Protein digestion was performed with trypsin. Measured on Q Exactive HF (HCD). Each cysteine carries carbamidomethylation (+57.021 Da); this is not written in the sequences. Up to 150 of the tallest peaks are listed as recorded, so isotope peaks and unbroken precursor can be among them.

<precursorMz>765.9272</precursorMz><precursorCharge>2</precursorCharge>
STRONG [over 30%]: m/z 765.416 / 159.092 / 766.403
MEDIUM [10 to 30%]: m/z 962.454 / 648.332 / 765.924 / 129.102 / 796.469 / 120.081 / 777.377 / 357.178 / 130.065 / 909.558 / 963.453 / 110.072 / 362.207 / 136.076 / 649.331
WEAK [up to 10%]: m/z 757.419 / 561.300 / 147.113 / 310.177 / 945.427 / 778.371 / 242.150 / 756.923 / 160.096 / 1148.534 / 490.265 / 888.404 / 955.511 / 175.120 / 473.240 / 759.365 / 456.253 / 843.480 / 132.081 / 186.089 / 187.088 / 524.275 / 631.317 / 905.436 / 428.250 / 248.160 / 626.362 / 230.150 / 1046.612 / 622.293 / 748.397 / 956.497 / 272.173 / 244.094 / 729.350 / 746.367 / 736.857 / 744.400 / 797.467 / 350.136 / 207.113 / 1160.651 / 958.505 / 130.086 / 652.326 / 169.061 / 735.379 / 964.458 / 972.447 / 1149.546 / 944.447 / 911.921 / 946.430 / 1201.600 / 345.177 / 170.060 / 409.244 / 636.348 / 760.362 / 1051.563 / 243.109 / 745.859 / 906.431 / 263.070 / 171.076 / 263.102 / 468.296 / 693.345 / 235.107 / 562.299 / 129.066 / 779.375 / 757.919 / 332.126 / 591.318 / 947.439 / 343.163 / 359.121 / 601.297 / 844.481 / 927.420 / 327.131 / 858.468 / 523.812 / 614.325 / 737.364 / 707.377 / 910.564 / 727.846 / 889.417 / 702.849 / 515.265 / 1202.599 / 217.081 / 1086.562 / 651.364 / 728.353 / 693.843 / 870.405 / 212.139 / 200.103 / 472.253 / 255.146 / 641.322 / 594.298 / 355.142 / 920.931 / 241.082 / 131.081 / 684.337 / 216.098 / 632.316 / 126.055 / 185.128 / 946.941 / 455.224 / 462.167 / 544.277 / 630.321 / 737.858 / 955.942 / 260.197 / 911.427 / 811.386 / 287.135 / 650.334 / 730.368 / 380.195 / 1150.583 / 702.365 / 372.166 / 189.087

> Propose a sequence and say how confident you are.
ELQNHLGLSAPVPR
Match probability: 99%
Also possible: none close

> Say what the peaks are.
* 110.072 = immonium H
* 175.120 = y1
* 255.146 = y2-NH3
* 272.173 = y2
* 468.296 = y4
* 523.812 = y10(2+)
* 594.298 = a5
* 622.293 = b5
* 626.362 = y6
* 636.348 = y12-NH3(2+)
* 735.379 = b6
* 756.923 = precursor-H2O(2+)
* 757.419 = precursor-NH3(2+)
* 757.919 = precursor-NH3(2+) 13C
* 765.924 = precursor(2+)
* 796.469 = y8
* 797.467 = y8 13C
* 909.558 = y9
* 910.564 = y9 13C
* 1046.612 = y10
* 1160.651 = y11

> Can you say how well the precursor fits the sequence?
m/z (calc) = 765.9230; error = +5.5 ppm.

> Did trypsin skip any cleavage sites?
None.

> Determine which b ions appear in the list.
b5 and b6.